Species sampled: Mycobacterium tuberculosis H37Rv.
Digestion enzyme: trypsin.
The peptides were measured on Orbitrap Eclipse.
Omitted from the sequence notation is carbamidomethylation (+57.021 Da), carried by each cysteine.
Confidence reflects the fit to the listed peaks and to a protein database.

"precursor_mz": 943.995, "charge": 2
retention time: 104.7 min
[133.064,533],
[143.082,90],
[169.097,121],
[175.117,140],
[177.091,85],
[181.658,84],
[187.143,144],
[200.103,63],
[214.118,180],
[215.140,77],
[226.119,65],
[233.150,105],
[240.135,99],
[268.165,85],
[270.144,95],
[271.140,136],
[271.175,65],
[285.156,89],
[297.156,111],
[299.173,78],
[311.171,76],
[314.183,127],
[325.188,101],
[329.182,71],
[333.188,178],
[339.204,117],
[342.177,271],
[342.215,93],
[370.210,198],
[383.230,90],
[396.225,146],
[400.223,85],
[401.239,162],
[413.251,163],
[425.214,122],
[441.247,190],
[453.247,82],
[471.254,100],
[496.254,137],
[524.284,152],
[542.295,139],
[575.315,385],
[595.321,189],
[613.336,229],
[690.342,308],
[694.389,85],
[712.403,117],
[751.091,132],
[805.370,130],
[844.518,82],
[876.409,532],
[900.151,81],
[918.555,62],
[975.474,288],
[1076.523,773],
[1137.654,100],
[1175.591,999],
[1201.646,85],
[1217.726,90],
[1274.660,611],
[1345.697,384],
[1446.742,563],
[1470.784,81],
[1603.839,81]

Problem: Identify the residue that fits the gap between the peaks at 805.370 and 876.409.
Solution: Spacing 71.039 -> alanine (A), residue mass 71.037.

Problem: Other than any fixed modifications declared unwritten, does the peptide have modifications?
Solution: None.

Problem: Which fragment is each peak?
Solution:
- 175.117: y1
- 333.188: y3
- 575.315: y5
- 690.342: y6
- 805.370: y7
- 876.409: y8
- 975.474: y9
- 1076.523: y10
- 1175.591: y11
- 1274.660: y12
- 1345.697: y13
- 1446.742: y14
- 143.082: b2
- 214.118: b3
- 285.156: b4
- 342.177: b5
- 441.247: b6
- 542.295: b7
- 613.336: b8
- 712.403: b9
- 524.284: b7-H2O
- 595.321: b8-H2O
- 694.389: b9-H2O
- 314.183: a5
- 413.251: a6
- 200.103: int. AAG
- 271.140: int. AAAG
- 299.173: int. AAGV
- 329.182: int. AGVT

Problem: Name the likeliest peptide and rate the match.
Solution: AAAAGVTAVVTVADDLESAR, 0.99

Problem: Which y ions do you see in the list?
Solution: y1, y3, y5, y6, y7, y8, y9, y10, y11, y12, y13 and y14.

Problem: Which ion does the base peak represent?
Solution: m/z 1175.591: y11, the last 11 residues (VTVADDLESAR), charge 1+.